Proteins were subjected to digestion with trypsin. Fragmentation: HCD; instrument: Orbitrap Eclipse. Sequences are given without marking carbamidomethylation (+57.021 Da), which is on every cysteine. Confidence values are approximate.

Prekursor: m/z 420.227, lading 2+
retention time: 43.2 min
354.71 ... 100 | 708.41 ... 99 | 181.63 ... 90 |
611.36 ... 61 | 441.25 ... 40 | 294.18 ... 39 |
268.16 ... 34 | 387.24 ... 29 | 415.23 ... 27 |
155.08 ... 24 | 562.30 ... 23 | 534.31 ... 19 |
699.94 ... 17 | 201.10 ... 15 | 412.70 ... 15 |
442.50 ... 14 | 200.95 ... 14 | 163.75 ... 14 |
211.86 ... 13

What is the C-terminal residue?
Lysine, written K.

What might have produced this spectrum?
MPGIFFK
Probability correct: 0.98

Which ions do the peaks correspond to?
{"354.71": "y6++", "708.41": "y6", "611.36": "y5", "441.25": "y3", "294.18": "y2", "268.16": "internal PGI", "415.23": "internal PGIF", "155.08": "internal PG", "562.30": "internal PGIFF", "201.10": "a2"}

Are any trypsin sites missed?
It has none.

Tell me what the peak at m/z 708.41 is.
m/z 708.41 is assigned as y6, that is, the last 6 residues (PGIFFK), charge 1+.